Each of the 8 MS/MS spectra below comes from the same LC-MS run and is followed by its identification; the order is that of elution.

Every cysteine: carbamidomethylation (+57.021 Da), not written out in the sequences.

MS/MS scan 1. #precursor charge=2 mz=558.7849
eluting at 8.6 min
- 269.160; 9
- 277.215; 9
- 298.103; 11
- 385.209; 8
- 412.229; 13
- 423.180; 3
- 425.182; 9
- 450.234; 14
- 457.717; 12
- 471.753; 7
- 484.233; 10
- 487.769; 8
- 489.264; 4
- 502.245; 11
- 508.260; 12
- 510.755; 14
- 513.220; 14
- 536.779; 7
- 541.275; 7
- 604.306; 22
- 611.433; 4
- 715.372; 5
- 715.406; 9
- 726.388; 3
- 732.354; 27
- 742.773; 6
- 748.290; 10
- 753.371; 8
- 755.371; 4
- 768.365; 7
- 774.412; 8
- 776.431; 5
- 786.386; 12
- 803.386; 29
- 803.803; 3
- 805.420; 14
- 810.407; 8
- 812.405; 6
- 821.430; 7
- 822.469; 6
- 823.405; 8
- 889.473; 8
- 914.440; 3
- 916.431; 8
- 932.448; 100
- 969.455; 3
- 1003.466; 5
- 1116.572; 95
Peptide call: LAEAQDDAKR (near certain)
Modified residues: none | Precursor error: -1.7 ppm
Fragment annotation: 385.21 (b4), 457.72 (y8-H2O++), 502.25 (y9++), 604.31 (y5), 732.35 (y6), 786.39 (y7-NH3), 803.39 (y7), 914.44 (y8-H2O), 932.45 (y8), 1003.47 (y9), 1116.57 (precursor)

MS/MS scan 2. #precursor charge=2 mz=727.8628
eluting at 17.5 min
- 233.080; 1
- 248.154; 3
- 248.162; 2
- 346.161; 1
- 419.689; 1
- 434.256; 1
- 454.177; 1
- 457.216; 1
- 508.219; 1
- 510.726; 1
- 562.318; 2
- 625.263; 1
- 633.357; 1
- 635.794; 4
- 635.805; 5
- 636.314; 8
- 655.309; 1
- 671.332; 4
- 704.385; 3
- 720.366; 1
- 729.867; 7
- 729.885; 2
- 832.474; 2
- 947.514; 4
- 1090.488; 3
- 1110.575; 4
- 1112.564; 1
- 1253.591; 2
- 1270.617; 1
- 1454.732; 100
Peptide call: LACYDKAAQSVTK (very likely)
Modified residues: only the fixed ones | Precursor error: -8.6 ppm
Fragment annotation: 248.16 (y2), 434.26 (y4), 508.22 (b4), 562.32 (y5), 633.36 (y6), 635.81 (y11++), 671.33 (y12++), 704.39 (y7), 832.47 (y8), 947.51 (y9), 1090.49 (b10-H2O), 1110.58 (y10), 1253.59 (y11-NH3), 1270.62 (y11), 1454.73 (precursor)

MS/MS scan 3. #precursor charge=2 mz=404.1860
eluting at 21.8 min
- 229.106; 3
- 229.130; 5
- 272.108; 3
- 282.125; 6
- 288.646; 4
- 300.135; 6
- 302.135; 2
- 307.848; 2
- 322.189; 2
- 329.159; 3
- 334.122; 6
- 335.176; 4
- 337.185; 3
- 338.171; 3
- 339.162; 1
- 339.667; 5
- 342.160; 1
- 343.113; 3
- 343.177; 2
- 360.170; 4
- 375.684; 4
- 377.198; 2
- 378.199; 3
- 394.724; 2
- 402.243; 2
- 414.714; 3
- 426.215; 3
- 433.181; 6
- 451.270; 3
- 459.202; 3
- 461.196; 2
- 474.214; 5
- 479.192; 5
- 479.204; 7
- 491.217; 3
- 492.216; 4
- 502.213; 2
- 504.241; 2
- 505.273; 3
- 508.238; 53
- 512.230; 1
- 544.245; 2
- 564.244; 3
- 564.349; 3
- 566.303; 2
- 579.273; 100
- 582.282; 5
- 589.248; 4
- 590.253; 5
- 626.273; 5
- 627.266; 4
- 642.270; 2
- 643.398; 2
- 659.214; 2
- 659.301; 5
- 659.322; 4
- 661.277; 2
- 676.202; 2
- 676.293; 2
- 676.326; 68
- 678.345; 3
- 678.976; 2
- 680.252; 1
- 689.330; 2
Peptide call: MPAMMAR (near certain)
Modified residues: none | Precursor error: -3.3 ppm
Fragment annotation: 229.13 (y2-NH3), 282.13 (b3-H2O), 300.14 (b3), 334.12 (internal AMM), 360.17 (y3-NH3), 377.20 (y3), 491.22 (y4-NH3), 502.21 (internal PAMMA), 508.24 (y4), 579.27 (y5), 659.30 (y6-NH3), 676.33 (y6)

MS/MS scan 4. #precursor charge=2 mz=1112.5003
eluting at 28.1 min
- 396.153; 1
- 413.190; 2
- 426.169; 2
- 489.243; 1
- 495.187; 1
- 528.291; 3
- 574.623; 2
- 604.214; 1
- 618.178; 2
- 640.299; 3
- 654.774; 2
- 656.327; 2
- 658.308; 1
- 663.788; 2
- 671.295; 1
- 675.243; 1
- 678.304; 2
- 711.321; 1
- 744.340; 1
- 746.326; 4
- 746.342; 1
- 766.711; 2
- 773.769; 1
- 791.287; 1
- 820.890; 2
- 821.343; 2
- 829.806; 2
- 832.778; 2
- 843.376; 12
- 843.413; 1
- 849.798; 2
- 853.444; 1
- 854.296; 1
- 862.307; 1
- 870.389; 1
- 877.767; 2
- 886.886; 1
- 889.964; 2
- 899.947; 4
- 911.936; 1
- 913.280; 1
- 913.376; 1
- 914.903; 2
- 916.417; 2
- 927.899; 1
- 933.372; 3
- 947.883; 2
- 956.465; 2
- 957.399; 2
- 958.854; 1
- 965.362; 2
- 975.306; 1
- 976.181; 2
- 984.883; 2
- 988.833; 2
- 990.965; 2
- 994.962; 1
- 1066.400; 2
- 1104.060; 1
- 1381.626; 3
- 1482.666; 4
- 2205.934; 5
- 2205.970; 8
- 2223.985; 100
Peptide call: QAADVADAPDAQDLPPCADQR (very likely)
Modified residues: only the fixed ones | Precursor error: -0.1 ppm
Fragment annotation: 489.24 (y4), 671.30 (b7), 746.33 (y6), 843.38 (y7), 870.39 (y16++), 956.47 (y8), 1381.63 (b14), 1482.67 (y13), 2223.99 (precursor)

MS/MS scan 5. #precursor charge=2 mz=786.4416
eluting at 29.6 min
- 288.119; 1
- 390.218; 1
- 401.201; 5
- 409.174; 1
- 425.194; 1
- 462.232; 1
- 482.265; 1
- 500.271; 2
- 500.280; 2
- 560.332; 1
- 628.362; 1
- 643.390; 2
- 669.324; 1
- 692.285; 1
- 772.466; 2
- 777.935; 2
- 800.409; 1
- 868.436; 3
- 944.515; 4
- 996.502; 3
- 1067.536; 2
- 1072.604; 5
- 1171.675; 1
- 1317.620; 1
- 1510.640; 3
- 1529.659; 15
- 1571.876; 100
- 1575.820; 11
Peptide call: TGEIVKGDVLLGSQR (very likely)
Modified residues: none | Precursor error: +0.5 ppm
Fragment annotation: 288.12 (b3), 401.20 (b4), 482.27 (b5-H2O), 500.27 (b5), 628.36 (b6), 772.47 (y7), 777.94 (precursor-NH3++), 800.41 (b8), 944.52 (y9), 1072.60 (y10), 1171.68 (y11), 1571.88 (precursor)

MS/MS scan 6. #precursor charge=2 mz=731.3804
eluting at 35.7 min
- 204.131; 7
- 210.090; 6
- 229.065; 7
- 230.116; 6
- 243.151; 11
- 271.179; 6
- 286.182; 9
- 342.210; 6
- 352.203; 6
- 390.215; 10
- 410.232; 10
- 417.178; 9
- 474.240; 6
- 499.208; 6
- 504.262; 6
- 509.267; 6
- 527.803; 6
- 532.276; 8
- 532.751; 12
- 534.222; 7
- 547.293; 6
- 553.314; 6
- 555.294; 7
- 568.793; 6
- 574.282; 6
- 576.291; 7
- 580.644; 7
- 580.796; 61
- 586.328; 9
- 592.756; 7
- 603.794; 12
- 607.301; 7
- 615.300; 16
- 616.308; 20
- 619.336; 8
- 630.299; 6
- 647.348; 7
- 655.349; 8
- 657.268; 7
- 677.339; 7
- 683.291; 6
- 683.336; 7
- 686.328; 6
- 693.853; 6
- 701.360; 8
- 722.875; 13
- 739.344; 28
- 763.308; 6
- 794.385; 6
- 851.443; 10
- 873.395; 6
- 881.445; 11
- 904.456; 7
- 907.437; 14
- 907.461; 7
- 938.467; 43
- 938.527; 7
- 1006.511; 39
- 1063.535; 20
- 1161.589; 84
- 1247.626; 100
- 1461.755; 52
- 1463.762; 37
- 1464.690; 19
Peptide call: LTSPGPGLYWSQR (near certain)
Modified residues: none | Precursor error: +3.4 ppm
Fragment annotation: 390.22 (y3), 532.28 (y9++), 576.29 (y4), 580.80 (y10++), 615.30 (y11-H2O++), 722.88 (precursor-NH3++), 739.34 (y5), 1006.51 (y8), 1063.54 (y9), 1247.63 (y11), 1461.76 (precursor)

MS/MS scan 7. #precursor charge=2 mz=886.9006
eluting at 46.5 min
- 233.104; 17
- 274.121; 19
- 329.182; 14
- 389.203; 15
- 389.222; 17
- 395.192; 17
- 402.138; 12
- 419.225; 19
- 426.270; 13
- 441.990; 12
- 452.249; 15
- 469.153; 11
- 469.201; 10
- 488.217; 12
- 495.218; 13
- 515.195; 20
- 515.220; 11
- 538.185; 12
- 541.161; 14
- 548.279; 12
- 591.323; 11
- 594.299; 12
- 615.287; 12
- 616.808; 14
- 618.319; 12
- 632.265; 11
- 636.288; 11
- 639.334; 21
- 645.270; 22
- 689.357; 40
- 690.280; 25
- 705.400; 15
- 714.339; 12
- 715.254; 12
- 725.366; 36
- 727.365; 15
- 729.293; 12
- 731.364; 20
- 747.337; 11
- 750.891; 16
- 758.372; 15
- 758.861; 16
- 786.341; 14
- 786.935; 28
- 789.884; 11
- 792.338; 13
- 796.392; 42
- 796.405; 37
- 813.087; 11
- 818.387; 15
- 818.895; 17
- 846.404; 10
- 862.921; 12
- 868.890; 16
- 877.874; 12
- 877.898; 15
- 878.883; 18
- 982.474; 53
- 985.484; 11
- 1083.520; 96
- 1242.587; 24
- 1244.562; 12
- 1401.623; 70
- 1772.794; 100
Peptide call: EEICSATWASWTGFK (very likely)
Modified residues: only the fixed ones | Precursor error: -0.5 ppm
Fragment annotation: 452.25 (y4), 690.28 (b6), 725.37 (y6), 796.41 (y7), 877.90 (precursor-H2O++), 982.47 (y8), 1083.52 (y9), 1401.62 (y12), 1772.79 (precursor)

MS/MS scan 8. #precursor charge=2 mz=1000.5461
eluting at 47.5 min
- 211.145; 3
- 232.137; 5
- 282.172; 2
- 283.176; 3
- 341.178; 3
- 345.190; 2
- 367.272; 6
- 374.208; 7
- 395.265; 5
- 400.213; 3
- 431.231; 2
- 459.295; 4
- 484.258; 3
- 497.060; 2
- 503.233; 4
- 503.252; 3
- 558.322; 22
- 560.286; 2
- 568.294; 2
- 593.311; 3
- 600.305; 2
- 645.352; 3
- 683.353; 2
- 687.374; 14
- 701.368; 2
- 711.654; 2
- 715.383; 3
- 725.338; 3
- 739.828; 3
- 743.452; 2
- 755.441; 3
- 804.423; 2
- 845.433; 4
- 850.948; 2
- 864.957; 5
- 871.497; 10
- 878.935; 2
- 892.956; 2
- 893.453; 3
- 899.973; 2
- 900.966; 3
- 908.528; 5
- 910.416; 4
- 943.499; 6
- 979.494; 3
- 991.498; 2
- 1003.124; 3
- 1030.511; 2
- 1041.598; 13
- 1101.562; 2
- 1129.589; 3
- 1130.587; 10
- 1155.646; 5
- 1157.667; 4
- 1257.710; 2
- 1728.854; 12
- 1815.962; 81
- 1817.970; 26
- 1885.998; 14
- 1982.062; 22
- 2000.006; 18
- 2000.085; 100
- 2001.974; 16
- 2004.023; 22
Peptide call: IAPIYEGTNGIQAIDLVGR (near certain)
Modified residues: none | Precursor error: +1.9 ppm
Fragment annotation: 232.14 (y2), 367.27 (a4), 374.21 (internal PIY), 395.27 (b4), 503.25 (internal PIYE), 558.32 (b5), 687.37 (b6), 743.45 (y7), 845.43 (b8), 850.95 (y16-H2O++), 871.50 (y8), 899.97 (y17-NH3++), 1041.60 (y10), 1129.59 (b11), 1155.65 (y11), 1815.96 (y17), 2000.09 (precursor)

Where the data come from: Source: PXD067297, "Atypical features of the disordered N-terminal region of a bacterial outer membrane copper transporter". Sample source (organism): Caulobacter vibrioides NA1000. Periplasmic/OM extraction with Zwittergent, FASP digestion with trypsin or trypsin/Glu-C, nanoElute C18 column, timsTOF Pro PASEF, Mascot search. Sample details: strain: NA1000; medium: PYE. Digestion protease: trypsin. MS/MS acquired on timsTOF Pro.